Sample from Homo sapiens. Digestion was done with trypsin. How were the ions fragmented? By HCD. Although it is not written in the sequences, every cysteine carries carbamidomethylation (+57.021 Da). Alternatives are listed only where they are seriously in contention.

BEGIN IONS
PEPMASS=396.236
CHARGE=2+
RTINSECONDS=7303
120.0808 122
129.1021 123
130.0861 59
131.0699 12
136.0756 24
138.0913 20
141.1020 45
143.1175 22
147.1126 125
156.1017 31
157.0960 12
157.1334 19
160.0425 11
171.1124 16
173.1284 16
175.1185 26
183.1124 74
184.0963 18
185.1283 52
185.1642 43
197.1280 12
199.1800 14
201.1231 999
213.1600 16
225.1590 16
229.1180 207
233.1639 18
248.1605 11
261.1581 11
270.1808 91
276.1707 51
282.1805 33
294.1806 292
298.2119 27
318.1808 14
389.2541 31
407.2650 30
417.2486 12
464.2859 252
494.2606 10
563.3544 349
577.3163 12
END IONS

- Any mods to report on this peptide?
  No modification to report.

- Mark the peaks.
  * 147.1126 = y1 +K
* 294.1806 = y2 +F
* 407.2650 = y3 +I
* 464.2859 = y4 +G
* 563.3544 = y5 +V
* 282.1805 = y5++
* 229.1180 = b2 +DL
* 129.1021 = y1-H2O
* 130.0861 = y1-NH3
* 276.1707 = y2-H2O
* 389.2541 = y3-H2O
* 201.1231 = a2
* 143.1175 = int. GI-CO
* 157.0960 = int. VG
* 171.1124 = int. GI
* 185.1642 = int. LV-CO
* 213.1600 = int. LV
* 233.1639 = int. IF-CO
* 261.1581 = int. IF
* 270.1808 = int. LVG
* 318.1808 = int. GIF
* 417.2486 = int. VGIF
* 120.0808 = Imm-F

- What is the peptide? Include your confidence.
    DLVGIFK, 0.99